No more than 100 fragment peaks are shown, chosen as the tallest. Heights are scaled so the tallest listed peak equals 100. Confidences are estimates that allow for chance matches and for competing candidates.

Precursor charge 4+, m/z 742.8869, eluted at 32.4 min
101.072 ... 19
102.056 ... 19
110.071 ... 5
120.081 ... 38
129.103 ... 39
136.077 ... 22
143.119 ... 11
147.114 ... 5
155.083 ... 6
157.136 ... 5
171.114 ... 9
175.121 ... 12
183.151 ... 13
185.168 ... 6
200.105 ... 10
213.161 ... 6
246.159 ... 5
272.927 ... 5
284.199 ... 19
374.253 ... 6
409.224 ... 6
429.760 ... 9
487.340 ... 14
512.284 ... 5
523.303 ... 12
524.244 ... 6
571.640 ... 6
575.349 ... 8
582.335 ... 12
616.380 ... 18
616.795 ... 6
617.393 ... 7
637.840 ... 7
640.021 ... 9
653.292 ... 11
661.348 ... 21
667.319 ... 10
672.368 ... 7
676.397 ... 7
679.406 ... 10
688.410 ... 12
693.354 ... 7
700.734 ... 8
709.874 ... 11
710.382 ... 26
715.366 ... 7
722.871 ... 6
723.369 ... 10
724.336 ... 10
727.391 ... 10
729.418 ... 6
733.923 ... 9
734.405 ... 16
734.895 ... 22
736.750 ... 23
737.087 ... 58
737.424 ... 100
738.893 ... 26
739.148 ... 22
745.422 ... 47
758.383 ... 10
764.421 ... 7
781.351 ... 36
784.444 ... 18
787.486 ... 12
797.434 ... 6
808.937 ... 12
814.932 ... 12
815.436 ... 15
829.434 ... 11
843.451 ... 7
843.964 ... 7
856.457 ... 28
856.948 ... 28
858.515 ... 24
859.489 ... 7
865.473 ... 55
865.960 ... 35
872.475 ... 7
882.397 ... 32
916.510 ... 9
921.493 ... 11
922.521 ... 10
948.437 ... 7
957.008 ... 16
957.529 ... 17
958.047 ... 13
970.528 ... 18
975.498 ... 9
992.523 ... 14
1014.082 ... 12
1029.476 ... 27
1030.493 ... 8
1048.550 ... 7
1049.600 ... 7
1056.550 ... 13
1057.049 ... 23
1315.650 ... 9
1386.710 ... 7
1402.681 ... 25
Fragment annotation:
101.07 → immonium Q
102.06 → immonium E
110.07 → immonium H
120.08 → immonium F
136.08 → immonium Y
143.12 → a(2)
171.11 → b(2)
175.12 → y(1)
246.16 → y(2)
284.20 → b(3)
409.22 → y(3)
524.24 → y(4)
653.29 → y(5)
693.35 → y(19)³⁺
709.87 → b(13)²⁺
724.34 → y(6)
758.38 → b(14)²⁺
781.35 → y(7)
814.93 → b(15)²⁺
815.44 → b(15)²⁺ M+1
856.46 → b(16)-H2O²⁺
856.95 → b(16)-NH3²⁺
865.47 → b(16)²⁺
882.40 → y(8)
970.53 → b(18)²⁺
1029.48 → y(9)
Peptide: AVLLPHMERQGDAPLTPLFTGAEDYAR, 99%
Modified residues: none | Error: +9.2 ppm | Explained intensity: 31% | Bonds covered: 16 of 26 | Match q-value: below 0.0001 | Species: Acididesulfobacillus acetoxydans | Measured neutral mass: 2967.518 Da | Residues the ladder does not order: A1-V2, L4-E8, R9-A13, P17-L18

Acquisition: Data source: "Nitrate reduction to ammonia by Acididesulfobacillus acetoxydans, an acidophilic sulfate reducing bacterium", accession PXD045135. Material from Acididesulfobacillus acetoxydans was analysed. Sample conditions: strain: DSM 29876; material: cells; medium: anoxic basal medium with glycerol and yeast extract; time: mid-exponential phase; treatment: sulfate as electron acceptor (20 mM sulfate). The digestion used trypsin. Setup: Orbitrap Exploris 480, HCD.